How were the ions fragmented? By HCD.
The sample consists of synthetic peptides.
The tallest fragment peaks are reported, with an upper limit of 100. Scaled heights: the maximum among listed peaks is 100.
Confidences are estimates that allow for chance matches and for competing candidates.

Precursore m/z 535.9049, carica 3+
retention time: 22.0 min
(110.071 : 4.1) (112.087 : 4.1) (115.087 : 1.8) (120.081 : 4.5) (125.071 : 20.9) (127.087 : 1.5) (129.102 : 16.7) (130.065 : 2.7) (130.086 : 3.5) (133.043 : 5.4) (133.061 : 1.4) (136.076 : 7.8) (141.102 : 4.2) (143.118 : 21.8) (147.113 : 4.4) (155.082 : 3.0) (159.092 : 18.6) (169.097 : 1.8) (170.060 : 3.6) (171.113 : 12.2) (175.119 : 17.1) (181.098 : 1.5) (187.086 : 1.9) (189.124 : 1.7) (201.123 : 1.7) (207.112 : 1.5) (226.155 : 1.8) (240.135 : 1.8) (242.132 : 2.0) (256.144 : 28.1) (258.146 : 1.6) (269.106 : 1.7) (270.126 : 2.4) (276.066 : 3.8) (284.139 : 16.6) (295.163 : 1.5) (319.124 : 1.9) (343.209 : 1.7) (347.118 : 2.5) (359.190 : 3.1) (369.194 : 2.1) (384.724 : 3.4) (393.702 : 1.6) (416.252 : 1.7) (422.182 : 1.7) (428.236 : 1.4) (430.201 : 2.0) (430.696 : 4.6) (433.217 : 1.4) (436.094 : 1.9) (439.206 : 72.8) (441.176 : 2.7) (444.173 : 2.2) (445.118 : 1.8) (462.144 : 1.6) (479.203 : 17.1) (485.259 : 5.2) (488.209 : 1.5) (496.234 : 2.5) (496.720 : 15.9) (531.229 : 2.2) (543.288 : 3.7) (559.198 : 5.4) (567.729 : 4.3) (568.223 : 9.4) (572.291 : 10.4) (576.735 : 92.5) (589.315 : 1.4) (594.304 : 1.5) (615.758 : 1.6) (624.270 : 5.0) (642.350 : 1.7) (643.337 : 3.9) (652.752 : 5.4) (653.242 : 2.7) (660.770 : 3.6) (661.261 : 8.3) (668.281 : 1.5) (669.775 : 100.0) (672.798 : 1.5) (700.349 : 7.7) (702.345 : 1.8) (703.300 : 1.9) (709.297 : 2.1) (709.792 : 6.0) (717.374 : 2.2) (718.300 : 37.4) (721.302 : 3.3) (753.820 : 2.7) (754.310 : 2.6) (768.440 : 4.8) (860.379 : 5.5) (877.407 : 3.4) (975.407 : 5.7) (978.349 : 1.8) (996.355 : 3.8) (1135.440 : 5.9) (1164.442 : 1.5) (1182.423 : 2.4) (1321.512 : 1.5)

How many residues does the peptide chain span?
Peptide length = 14 residues.

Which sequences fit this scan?
VAPWC[Carbamidomethyl]DC[Carbamidomethyl]GASGNRR (99%)

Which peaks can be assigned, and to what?
y1 = 175.119, y5 = 589.315, y5^2 = 295.163, y7 = 717.374, y7^2 = 359.190, y8 = 877.407, y8^2 = 439.206, y9^2 = 496.720, y10^2 = 576.735, y11^2 = 669.775, y12^2 = 718.300, y12^3 = 479.203, y13^2 = 753.820, b2 = 171.113, y3-NH3 = 428.236, y4-NH3 = 485.259, y5-NH3 = 572.291, y7-NH3 = 700.349, y8-NH3 = 860.379, y8-H2O^2 = 430.201, y8-NH3^2 = 430.696, y9-NH3 = 975.407, y9-NH3^2 = 488.209, y10-NH3 = 1135.440, y10-H2O^2 = 567.729, y10-NH3^2 = 568.223, y11-NH3 = 1321.512, y11-H2O^2 = 660.770, y11-NH3^2 = 661.261, y12-H2O^2 = 709.297, y12-NH3^2 = 709.792, a2 = 143.118, internal AP-CO = 141.102, internal AP = 169.097, internal PW-CO = 256.144, internal C[Carbamidomethyl]D = 276.066, internal PW = 284.139, internal WC[Carbamidomethyl]-CO = 319.124, internal WC[Carbamidomethyl] = 347.118, internal C[Carbamidomethyl]DC[Carbamidomethyl] = 436.094, internal PWC[Carbamidomethyl] = 444.173, internal WC[Carbamidomethyl]D = 462.144, internal PWC[Carbamidomethyl]D = 559.198, imm. R-NH3 = 112.087, imm. C(cam) = 133.043, imm. W = 159.092